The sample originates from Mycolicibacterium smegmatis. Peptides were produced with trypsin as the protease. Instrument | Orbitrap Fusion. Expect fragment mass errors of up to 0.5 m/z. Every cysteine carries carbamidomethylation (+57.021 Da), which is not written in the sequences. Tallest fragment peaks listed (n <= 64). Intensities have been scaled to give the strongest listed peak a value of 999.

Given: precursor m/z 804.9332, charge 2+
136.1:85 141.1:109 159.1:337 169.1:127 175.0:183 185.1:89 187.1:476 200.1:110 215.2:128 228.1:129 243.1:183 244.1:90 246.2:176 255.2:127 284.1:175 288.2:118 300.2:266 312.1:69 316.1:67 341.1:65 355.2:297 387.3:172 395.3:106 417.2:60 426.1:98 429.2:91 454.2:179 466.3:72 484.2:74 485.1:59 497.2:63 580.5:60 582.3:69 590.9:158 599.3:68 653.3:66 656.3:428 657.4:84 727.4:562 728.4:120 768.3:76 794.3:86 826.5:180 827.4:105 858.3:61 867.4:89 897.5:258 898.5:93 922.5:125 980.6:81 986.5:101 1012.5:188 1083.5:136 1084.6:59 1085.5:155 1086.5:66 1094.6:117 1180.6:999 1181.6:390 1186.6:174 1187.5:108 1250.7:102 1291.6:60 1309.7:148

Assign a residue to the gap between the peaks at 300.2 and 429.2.
Here the gap is 129.0, a match for glutamate (E) with its residue mass of 129.0.

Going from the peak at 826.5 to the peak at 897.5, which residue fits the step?
The residue mass of alanine (A) is 71.0, which matches the gap of 71.0.

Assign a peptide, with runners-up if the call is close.
SVIEPADAVAGPDVLR
P(correct): 99%

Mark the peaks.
{"a2": 159.1, "b2-H2O": 169.1, "y1": 175.0, "b2": 187.1, "y2": 288.2, "b3": 300.2, "y3": 387.3, "b4": 429.2, "y4-H2O": 484.2, "y5-NH3": 582.3, "y12^2": 590.9, "y5": 599.3, "y6": 656.3, "y6 13C": 657.4, "y7": 727.4, "y7 13C": 728.4, "y8": 826.5, "y8 13C": 827.4, "y9": 897.5, "y9 13C": 898.5, "y10": 1012.5, "y11": 1083.5, "y11 13C": 1084.6, "y12": 1180.6, "y12 13C": 1181.6, "y13-H2O": 1291.6, "y13": 1309.7}

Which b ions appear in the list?
b2, b3 and b4.

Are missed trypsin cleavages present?
Missed sites: 0.